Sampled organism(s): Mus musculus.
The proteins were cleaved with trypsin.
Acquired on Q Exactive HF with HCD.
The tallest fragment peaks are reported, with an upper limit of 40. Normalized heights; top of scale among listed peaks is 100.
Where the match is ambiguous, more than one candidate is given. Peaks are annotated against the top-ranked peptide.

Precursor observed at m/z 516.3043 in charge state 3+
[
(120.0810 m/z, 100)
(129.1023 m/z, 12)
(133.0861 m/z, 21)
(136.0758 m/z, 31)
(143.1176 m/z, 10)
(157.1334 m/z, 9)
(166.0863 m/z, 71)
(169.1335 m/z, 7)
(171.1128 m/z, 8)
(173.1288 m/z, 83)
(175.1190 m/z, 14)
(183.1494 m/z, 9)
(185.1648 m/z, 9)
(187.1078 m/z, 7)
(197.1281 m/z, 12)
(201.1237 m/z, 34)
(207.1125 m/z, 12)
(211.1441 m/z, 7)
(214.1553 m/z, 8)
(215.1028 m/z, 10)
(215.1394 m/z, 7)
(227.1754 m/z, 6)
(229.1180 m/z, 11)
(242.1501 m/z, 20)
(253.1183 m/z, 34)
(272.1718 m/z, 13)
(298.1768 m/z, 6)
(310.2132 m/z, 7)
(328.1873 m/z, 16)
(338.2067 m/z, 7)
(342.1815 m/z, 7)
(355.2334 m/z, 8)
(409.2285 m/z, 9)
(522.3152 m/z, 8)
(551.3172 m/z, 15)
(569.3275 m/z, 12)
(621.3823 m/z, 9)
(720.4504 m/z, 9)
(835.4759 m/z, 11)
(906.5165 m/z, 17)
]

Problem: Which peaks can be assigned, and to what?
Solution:
175.12	y1 +R
272.17	y2 +P
409.23	y3 +H
522.32	y4 +L
621.38	y5 +V
720.45	y6 +V
835.48	y7 +D
906.52	y8 +A
201.12	b2 +TV
173.13	a2
328.19	internal-VDL

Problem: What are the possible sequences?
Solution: TVVDLLADVVLHPR (confidence 99%)